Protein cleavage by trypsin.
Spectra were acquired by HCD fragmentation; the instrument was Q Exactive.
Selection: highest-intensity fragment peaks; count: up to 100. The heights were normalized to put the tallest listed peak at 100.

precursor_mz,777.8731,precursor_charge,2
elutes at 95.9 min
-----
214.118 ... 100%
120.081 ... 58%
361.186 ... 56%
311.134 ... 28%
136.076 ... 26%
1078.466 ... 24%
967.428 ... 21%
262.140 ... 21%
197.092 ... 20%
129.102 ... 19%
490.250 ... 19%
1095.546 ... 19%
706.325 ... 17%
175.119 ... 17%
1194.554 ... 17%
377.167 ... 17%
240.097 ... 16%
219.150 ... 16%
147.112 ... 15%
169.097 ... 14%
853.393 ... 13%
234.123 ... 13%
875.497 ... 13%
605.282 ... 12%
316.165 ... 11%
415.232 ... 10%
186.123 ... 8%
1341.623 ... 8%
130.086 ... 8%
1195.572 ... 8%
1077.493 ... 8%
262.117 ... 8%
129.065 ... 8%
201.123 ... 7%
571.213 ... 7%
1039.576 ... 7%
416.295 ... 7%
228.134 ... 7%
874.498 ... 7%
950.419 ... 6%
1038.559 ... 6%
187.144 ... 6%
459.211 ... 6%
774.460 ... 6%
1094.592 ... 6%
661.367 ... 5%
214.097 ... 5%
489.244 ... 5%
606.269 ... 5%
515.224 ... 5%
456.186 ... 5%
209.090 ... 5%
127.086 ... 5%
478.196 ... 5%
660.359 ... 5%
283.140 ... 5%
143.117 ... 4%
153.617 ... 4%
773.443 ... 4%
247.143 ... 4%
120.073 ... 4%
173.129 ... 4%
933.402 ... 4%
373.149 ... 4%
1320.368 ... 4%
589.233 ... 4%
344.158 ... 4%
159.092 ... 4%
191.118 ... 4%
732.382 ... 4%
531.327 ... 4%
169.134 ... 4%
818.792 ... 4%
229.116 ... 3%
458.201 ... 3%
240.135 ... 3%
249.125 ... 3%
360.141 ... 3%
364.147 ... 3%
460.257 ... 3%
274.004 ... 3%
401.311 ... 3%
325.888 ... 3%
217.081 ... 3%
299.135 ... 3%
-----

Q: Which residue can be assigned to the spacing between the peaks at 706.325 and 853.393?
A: The gap is 147.068, which matches phenylalanine (F), residue mass 147.068.

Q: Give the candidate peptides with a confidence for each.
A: VNFVQNFTDIDDK
Est. probability: 99%
Lower-ranked matches: n/a

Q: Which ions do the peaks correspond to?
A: 147.11 -> y(1); 262.14 -> y(2); 377.17 -> y(3); 490.25 -> y(4); 605.28 -> y(5); 706.33 -> y(6); 853.39 -> y(7); 967.43 -> y(8); 1194.55 -> y(10); 1341.62 -> y(11); 214.12 -> b(2); 361.19 -> b(3); 460.26 -> b(4); 129.10 -> y(1)-H2O; 130.09 -> y(1)-NH3; 360.14 -> y(3)-NH3; 1077.49 -> y(9)-H2O; 1078.47 -> y(9)-NH3; 197.09 -> b(2)-NH3; 344.16 -> b(3)-NH3; 186.12 -> a(2); 201.12 -> int DI-CO; 217.08 -> int TD; 219.15 -> int FV-CO; 228.13 -> int VQ; 229.12 -> int DI; 234.12 -> int NF-CO; 247.14 -> int FV; 249.13 -> int FT; 262.12 -> int NF; 364.15 -> int FTD; 478.20 -> int NFTD; 489.24 -> int NFVQ; 120.08 -> immonium F

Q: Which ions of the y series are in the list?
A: y1, y2, y3, y4, y5, y6, y7, y8, y10 and y11.

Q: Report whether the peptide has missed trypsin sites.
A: No, none.

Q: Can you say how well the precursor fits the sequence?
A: The deviation from the calculated m/z of 777.8754 is -2.9 ppm.

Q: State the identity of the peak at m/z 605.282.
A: That peak, m/z 605.282, is y(5): the last 5 residues (DIDDK), charge 1+.